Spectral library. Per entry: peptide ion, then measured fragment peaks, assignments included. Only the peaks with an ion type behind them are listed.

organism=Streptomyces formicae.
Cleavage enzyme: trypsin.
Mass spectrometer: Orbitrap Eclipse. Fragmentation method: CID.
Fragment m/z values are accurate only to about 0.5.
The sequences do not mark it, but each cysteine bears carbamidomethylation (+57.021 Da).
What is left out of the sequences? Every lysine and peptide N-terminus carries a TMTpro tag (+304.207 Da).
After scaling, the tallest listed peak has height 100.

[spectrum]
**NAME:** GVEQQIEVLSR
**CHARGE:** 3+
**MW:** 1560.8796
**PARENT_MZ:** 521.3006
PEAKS
(175.1,4%) (y1)
(262.1,27%) (y2)
(295.7,10%) (b3 2+)
(358.7,9%) (y6 2+)
(359.7,19%) (b4 2+)
(375.2,18%) (y3)
(376.1,3%) (y3 13C)
(422.7,9%) (y7 2+)
(423.7,69%) (b5 2+)
(461.3,16%) (b2)
(474.3,23%) (y4)
(475.3,4%) (y4 13C)
(480.3,100%) (b6 2+)
(486.8,10%) (y8 2+)
(544.8,22%) (b7 2+)
(590.4,19%) (b3)
(591.4,3%) (b3 13C)
(594.3,43%) (b8 2+)
(603.3,86%) (y5)
(604.3,20%) (y5 13C)
(650.9,36%) (b9 2+)
(694.4,9%) (b10 2+)
(716.4,36%) (y6)
(717.5,11%) (y6 13C)
(844.4,8%) (y7)
(845.4,3%) (y7 13C)
(846.5,21%) (b5)
(847.5,5%) (b5 13C)
Match probability: 0.99